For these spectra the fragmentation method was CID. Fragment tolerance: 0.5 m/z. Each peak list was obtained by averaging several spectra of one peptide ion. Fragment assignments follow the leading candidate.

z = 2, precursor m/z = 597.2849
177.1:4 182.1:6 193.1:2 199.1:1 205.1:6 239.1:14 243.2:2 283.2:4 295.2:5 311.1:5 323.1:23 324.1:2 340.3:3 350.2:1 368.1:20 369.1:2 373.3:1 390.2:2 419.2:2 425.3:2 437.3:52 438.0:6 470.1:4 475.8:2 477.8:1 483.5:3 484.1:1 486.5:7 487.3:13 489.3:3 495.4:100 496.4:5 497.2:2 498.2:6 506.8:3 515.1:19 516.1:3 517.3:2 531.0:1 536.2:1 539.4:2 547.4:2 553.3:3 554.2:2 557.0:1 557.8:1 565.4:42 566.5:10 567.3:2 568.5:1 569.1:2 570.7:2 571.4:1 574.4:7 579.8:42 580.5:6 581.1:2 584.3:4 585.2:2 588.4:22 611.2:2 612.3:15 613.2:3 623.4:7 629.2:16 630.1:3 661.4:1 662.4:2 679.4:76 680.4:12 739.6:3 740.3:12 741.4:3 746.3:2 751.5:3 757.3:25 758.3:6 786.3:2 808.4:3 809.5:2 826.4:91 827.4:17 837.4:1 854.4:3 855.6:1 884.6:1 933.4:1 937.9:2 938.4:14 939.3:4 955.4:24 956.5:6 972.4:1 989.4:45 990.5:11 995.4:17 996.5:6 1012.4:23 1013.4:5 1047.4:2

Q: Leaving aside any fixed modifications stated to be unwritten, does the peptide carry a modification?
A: Negative.

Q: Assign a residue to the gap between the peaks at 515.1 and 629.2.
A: The gap equals 114.1 and corresponds to asparagine (N), which has a residue mass of 114.0.

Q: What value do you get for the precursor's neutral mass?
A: The m/z less the proton mass (1.00728), all multiplied by 2, is 1192.555 Da.

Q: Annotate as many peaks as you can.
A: 182.1: y1, 239.1: y2, 437.3: y4, 565.4: y5, 283.2: y5(2+), 679.4: y6, 826.4: y7, 989.4: y8, 495.4: y8(2+), 205.1: b2, 368.1: b3, 515.1: b4, 629.2: b5, 757.3: b6, 854.4: b7, 955.4: b8, 1012.4: b9, 323.1: y3-NH3, 808.4: y7-H2O, 740.3: b6-NH3, 938.4: b8-NH3, 995.4: b9-NH3, 177.1: a2, 588.4: precursor-H2O(2+), 369.1: b3 M+1, 516.1: b4 M+1, 566.5: y5 M+1, 630.1: b5 M+1, 680.4: y6 M+1, 741.4: b6-NH3 M+1, 758.3: b6 M+1, 827.4: y7 M+1, 855.6: b7 M+1, 939.3: b8-NH3 M+1, 956.5: b8 M+1, 990.5: y8 M+1, 996.5: b9-NH3 M+1, 1013.4: b9 M+1

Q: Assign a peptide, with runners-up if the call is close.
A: GFYFNKPTGY
Confidence in the match: firm